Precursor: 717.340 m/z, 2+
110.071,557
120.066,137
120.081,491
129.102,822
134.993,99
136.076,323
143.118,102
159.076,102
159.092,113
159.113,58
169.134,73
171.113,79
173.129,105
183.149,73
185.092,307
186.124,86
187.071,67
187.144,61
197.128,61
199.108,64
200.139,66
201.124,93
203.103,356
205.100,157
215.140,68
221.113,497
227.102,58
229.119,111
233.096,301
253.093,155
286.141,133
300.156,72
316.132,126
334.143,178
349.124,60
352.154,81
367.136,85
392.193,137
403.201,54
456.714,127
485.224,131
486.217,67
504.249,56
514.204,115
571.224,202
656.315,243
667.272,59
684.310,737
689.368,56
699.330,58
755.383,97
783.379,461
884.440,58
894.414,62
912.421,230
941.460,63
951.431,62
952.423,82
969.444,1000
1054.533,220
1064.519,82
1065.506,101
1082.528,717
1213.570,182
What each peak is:
y1: 120.07
y2: 221.11
y3: 352.15
b2: 253.09
b3: 367.14
b4: 514.20
b5: 571.22
b6: 684.31
b7: 783.38
b7^2+: 392.19
b8: 912.42
b8^2+: 456.71
b9: 969.44
b9^2+: 485.22
b10: 1082.53
b11: 1213.57
y2-H2O: 203.10
y3-H2O: 334.14
y5-H2O: 504.25
b3-H2O: 349.12
b8-H2O: 894.41
b9-H2O: 951.43
b9-NH3: 952.42
b10-H2O: 1064.52
b10-NH3: 1065.51
a6: 656.32
a7: 755.38
a10: 1054.53
GI-CO internal: 143.12
EG-CO internal: 159.08
GI internal: 171.11
EG internal: 187.07
VE-CO internal: 201.12
MT-CO internal: 205.10
VE internal: 229.12
MT internal: 233.10
VEG internal: 286.14
EGL internal: 300.16
GLMT internal: 403.20
immonium H: 110.07
immonium F: 120.08
Leading candidate: HDNFGIVEGLMTT, 99%
Modifications: none; Monoisotopic mass: 1432.6657 Da; Matched intensity: 75%; Bonds covered: 11 of 12; Protein: Glyceraldehyde-3-phosphate dehydrogenase (GAPDH, P04406); Protein positions: 165-177; Protein's organism: Homo sapiens

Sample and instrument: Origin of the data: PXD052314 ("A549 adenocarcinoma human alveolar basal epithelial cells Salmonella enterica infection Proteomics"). Species listed for the study: Escherichia coli and Homo sapiens. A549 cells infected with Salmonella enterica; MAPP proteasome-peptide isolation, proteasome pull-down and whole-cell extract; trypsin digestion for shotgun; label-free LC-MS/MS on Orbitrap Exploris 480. Conditions of this sample: strain: A549; material: cells. The peptides under study were measured in the absence of a protease digestion step. Spectra were acquired by HCD fragmentation; the instrument was Orbitrap Exploris 480.